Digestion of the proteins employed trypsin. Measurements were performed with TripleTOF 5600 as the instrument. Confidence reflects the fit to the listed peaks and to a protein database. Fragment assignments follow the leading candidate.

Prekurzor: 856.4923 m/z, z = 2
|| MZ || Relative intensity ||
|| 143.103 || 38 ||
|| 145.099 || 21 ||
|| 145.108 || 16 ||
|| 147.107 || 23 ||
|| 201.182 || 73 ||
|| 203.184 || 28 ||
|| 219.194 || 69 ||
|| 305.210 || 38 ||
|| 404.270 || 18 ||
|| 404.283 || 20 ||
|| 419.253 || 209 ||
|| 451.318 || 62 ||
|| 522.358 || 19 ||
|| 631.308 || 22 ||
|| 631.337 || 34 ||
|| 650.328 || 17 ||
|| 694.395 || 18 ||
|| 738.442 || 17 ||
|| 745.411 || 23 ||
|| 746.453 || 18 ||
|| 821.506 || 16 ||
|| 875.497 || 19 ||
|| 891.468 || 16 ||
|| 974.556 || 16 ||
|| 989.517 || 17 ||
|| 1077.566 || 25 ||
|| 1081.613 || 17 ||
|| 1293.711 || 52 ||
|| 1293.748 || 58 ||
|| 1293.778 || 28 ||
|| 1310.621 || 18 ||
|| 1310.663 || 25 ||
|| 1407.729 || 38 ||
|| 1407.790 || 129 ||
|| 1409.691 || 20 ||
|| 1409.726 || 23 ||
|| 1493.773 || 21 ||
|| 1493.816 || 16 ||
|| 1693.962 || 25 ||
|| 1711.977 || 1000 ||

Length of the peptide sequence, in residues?
It contains 10 residues.

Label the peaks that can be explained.
419.253	b1
451.318	y1
522.358	y2
631.337	b3
821.506	y5
1077.566	b7
1293.748	y9

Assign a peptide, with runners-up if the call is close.
[+304.2054]-NPDLFGELAK[+304.2054]
ID confidence: high, 99%